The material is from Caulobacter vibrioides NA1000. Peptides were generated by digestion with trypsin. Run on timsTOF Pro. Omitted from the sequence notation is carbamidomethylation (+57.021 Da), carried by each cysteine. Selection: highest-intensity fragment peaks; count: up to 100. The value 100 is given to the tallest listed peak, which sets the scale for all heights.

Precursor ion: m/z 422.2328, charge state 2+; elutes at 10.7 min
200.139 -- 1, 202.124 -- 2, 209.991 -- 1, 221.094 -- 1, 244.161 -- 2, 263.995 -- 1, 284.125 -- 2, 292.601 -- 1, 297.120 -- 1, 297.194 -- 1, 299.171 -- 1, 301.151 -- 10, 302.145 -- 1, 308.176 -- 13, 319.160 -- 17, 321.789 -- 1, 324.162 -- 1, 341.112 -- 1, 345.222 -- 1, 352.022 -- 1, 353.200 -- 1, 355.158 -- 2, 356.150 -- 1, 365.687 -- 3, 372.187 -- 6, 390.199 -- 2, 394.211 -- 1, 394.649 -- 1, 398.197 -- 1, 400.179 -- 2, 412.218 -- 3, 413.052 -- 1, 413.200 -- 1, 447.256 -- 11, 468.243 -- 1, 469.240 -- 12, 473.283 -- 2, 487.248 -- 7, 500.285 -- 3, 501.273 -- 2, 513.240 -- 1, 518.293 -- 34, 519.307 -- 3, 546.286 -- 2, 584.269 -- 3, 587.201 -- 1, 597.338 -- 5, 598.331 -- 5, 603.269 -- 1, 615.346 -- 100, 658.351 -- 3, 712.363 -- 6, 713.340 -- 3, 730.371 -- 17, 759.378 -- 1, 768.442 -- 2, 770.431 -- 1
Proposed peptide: IDPAKGDK (near certain, 99%)
Modifications: none; Formula: C36H62N10O13; Share of listed intensity explained: 79%; Source protein: Protein GrpE (grpE, B8GXP4); Position in protein: 118-125; Order taken from the database: G6-K8
Ions assigned: 319.160 -> y3 +GDK, 447.256 -> y4 +K, 518.293 -> y5 +A, 615.346 -> y6 +P, 308.176 -> y6++, 730.371 -> y7 +D, 365.687 -> y7++, 301.151 -> y3-H2O, 500.285 -> y5-H2O, 597.338 -> y6-H2O, 299.171 -> y6-H2O++, 712.363 -> y7-H2O, 713.340 -> y7-NH3, 200.139 -> internal AK, 284.125 -> internal DPA, 297.194 -> internal PAK, 372.187 -> internal AKGD, 412.218 -> internal DPAK, 469.240 -> internal PAKGD